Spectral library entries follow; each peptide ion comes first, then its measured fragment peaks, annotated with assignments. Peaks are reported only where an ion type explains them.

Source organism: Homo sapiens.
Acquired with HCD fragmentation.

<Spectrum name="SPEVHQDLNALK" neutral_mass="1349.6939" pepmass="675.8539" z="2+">
<mzs>938.506 314.134 801.448 1091.521 147.113 185.092 667.344 469.757 519.289 129.102 632.841 632.335 1037.580 413.203 673.391 510.740 385.209 296.124 558.360 666.861 1204.607 260.198 546.259 906.430 793.358 157.097 550.263 130.086 532.257 1166.621 1020.487 537.754 228.133 227.103 110.071 678.319 331.234 784.424 583.811 502.231 1073.511</mzs>
<intensities>100 90 48 41 41 40 40 40 33 32 31 31 29 27 26 25 25 24 24 23 23 22 20 20 19 19 18 18 18 17 17 15 15 15 13 13 12 8 7 6 6</intensities>
<label>"y8" "b3" "y7" "b10" "y1" "b2" "parent-NH3(2+)" "y8(2+)" "y9(2+)" "y1-H2O" "y11(2+) isotope" "y11(2+)" "y9" "b4" "y6" "b9(2+)" "a4" "b3-H2O" "y5" "parent-H2O(2+)" "b11" "y2" "b10(2+)" "b8" "b7" "a2" "b5" "y1-NH3" "b5-H2O" "y10" "b9" "b10-NH3(2+)" "internal-LN" "internal-PE" "imm(H)" "b6" "y3" "y7-NH3" "y10(2+)" "b9-NH3(2+)" "b10-H2O"</label>
</Spectrum>
Confidence: near certain, 99%